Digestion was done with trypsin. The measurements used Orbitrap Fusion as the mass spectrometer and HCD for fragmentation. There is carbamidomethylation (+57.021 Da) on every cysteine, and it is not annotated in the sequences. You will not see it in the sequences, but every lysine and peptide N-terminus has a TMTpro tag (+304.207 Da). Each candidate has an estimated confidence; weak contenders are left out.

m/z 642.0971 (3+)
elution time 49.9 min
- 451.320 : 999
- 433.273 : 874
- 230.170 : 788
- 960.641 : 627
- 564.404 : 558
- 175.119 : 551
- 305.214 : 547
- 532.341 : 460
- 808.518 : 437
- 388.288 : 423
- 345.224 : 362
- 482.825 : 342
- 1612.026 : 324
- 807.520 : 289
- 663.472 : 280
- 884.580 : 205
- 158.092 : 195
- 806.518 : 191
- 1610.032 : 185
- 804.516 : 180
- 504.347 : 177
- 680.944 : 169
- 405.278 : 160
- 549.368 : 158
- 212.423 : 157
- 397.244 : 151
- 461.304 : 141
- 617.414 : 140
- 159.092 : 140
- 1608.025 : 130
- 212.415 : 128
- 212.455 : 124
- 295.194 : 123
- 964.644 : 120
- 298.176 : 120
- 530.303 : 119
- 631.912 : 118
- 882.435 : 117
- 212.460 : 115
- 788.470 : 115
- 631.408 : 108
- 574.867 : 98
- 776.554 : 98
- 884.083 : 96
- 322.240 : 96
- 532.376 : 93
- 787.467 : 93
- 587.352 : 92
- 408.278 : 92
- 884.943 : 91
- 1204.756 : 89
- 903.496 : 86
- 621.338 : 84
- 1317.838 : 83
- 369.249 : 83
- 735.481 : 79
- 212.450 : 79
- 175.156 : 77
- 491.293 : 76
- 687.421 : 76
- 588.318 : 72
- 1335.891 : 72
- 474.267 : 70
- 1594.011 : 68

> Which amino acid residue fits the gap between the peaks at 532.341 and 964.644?
The residue matching the gap of 432.303 is lysine (K) with a TMTpro tag, residue mass 432.302.

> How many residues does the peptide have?
9 residues.

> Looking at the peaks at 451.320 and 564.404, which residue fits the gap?
The distance between the peaks is 113.084, which fits the residue mass of leucine or isoleucine (L/I), 113.084.

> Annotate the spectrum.
m/z 451.320: y1+
m/z 433.273: b1+
m/z 960.641: y6+
m/z 564.404: y2+
m/z 305.214: intact tag
m/z 532.341: b2+
m/z 482.825: b3++
m/z 663.472: y3+
m/z 504.347: a2+
m/z 680.944: b7++
m/z 405.278: a1+
m/z 397.244: int(PSLV)
m/z 964.644: b3+
m/z 298.176: int(PSL)
m/z 631.912: b6++ isotope
m/z 631.408: b6++
m/z 574.867: b5++
m/z 776.554: y4+

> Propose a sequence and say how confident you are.
QVKPSLVIK (0.99)
Another precursor seems to contribute: WEEDRDTVIEGLR/3 at m/z 641.34, with y1+ 175.119, y3+ 345.224, y4+ 474.267, y5+ 587.352, y7+ 787.467